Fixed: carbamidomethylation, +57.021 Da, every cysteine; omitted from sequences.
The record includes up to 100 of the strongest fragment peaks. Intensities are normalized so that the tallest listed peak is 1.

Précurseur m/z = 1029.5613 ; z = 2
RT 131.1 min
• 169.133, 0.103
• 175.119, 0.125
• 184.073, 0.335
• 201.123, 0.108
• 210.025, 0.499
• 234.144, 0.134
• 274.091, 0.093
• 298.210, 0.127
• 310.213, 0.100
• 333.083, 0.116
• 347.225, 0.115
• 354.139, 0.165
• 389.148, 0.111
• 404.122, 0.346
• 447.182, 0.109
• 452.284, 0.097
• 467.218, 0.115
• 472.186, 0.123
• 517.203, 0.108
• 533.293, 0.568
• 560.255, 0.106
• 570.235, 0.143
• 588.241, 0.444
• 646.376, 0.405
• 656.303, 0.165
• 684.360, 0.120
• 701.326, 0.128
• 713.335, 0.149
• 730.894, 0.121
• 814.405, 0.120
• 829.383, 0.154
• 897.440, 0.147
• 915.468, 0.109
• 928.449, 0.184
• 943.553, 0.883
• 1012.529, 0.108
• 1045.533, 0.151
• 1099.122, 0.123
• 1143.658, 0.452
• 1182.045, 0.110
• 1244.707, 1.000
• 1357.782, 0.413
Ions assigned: 234.14 [y2 +SK], 347.23 [y3 +L], 533.29 [y5 +GE], 646.38 [y6 +L], 943.55 [y9 +PSL], 1143.66 [y11 +IS], 1244.71 [y12 +T], 1357.78 [y13 +L], 588.24 [b6], 701.33 [b7 +L], 814.41 [b8 +L], 915.47 [b9 +T], 570.24 [b6-H2O], 897.44 [b9-H2O], 201.12 [int. IS], 333.08 [int. GCD], 389.15 [int. CDL], 404.12 [int. AGCD]
Matches:
1. ALAGCDLLTISPSLLGELSK (very likely, 90%)
Mods: only the fixed ones
Formula: C90H156N22O30S
Monoisotopic mass: 2057.1078 Da
Matched intensity: 62%
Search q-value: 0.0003
Order taken from the database: A1-D6, I10-S11, P12-L14, G16-E17, S19-K20

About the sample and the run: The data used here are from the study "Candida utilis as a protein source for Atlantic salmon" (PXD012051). Source organism: Salmo salar. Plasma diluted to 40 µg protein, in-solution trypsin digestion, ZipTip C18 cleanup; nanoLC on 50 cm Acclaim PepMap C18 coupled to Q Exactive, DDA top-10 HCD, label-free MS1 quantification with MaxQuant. Recorded for this sample: material: blood plasma. Digestion: trypsin. These spectra were measured on Q Exactive.